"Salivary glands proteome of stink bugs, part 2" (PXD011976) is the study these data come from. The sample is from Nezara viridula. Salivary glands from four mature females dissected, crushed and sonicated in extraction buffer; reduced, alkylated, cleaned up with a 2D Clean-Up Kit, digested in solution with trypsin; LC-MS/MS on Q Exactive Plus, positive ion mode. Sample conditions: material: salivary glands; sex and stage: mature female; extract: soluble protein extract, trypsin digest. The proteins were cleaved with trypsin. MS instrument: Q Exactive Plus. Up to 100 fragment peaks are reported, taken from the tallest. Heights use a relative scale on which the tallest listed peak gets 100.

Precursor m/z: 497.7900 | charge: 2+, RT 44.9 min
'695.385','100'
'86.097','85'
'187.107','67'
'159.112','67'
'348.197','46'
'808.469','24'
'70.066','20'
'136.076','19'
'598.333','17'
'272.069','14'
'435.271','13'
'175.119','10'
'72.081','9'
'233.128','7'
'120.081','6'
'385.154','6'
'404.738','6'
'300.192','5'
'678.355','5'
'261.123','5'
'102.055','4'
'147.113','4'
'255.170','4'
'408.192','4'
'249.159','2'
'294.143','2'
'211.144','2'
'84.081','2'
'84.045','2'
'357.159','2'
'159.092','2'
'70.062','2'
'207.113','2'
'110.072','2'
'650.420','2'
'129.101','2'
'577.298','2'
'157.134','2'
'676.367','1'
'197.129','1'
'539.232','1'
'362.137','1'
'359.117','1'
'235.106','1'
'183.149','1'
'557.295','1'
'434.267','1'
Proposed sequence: SVLPYFLR
Estimated confidence: 99%
PTMs: none | Elemental formula: C49H75N11O11 | Theoretical neutral mass: 993.5648 Da | Precursor mass error: +0.7 ppm | Intensity explained: 88% | Bonds covered: 5 of 7 | From protein: Glucose-methanol-choline oxidoreductase N-terminal domain-containing protein (NEZAVI_LOCUS556, A0A9P0DYD9) | Position in protein: 159-166
Peak annotations: 175.119 -> y1; 435.271 -> y3; 598.333 -> y4; 695.385 -> y5; 348.197 -> y5(2+); 808.469 -> y6; 404.738 -> y6(2+); 187.107 -> b2; 300.192 -> b3; 678.355 -> y5-NH3; 159.112 -> a2; 183.149 -> LP-CO internal; 211.144 -> LP internal; 233.128 -> PY-CO internal; 261.123 -> PY internal; 408.192 -> PYF internal; 70.066 -> immonium P; 72.081 -> immonium V; 86.097 -> immonium L/I; 120.081 -> immonium F; 136.076 -> immonium Y